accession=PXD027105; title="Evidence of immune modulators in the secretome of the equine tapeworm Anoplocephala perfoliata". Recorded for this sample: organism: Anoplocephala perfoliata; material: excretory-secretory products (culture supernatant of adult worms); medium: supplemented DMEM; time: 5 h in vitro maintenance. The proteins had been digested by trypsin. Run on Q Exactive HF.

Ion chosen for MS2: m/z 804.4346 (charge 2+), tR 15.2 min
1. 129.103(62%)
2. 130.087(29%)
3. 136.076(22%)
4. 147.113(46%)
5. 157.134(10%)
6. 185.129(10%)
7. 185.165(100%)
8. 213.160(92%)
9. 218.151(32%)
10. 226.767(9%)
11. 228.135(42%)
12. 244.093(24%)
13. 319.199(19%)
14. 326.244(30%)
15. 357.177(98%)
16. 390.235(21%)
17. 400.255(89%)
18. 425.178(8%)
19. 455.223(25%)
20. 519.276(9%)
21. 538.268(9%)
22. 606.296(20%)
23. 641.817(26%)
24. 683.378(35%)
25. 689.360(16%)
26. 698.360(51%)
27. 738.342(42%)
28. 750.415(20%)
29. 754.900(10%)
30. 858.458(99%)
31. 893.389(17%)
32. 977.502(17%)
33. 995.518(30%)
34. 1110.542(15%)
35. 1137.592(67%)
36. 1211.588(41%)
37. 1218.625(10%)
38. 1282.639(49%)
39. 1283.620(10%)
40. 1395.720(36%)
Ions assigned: 185.165 a2; 858.458 y8; 213.160 b2; 129.103 y1-H2O; 698.360 y13^2+; 1282.639 y12; 147.113 y1; 1211.588 y11; 1395.720 y13; 218.151 y2; 995.518 y9; 326.244 b3; 130.087 y1-NH3; 641.817 y12^2+; 390.235 y4; 750.415 b7; 606.296 y11^2+; 319.199 y3; 977.502 y9-H2O; 689.360 y13-H2O^2+; 1110.542 y10; 185.129 internal IA; 1218.625 b11; 754.900 y14^2+; 157.134 internal IA-CO; 519.276 y5; 425.178 internal ATDH
Top hit: VIIATDHPEIEATAK
Conf.: 99%
Runners-up: n/a
Modifications: none | Theoretical neutral mass: 1606.8566 Da | Precursor error: -1.2 ppm | Explained intensity: 65% | Bonds covered: 12 of 14 | Neutral mass: 1606.855 Da